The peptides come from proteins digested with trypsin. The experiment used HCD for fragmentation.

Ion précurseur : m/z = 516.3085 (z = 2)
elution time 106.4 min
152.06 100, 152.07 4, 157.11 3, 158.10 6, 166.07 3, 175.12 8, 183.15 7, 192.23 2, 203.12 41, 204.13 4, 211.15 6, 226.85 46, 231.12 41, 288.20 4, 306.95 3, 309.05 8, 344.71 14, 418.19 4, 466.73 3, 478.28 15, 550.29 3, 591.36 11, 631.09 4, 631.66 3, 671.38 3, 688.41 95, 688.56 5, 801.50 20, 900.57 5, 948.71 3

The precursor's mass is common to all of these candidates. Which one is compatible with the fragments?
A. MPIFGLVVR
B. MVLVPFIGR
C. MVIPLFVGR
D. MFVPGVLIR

C
Matches (b and y ions) = 2 for A, 6 for B, 8 for C and 3 for D.

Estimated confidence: high, 99%
Matched peaks:
157.11 y(1)-H2O
175.12 y(1)
183.15 internal IP-CO
203.12 a(2)
211.15 internal IP
231.12 b(2)
344.71 y(6)++
478.28 y(4)
591.36 y(5)
671.38 y(6)-NH3
688.41 y(6)
801.50 y(7)
900.57 y(8)